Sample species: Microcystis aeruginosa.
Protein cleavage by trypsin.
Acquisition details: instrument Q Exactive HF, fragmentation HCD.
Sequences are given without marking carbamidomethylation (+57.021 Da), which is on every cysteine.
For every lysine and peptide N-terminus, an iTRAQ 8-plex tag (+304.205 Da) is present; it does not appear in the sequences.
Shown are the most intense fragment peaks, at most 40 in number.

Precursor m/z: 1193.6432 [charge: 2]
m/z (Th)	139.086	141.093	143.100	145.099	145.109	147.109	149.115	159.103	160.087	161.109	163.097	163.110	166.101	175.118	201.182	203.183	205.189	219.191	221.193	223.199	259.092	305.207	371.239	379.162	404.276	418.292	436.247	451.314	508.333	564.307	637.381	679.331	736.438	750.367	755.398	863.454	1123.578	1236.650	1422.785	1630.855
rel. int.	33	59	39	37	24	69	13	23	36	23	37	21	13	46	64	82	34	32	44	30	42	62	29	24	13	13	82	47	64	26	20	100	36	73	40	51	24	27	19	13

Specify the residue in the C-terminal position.
Lysine (K).

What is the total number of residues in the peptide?
17 amino acid residues.

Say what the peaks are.
y1	451.314
y2	508.333
y3	637.381
y4	736.438
y8	1123.578
y9	1236.650
y11	1422.785
b1	436.247
b2	564.307
b3	679.331
b4	750.367
b5	863.454
cleaved tag	305.207

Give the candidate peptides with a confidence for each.
MQDAITSVINSADVQ[Deamidated]GK
Posterior probability: 99%

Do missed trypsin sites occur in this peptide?
None were missed.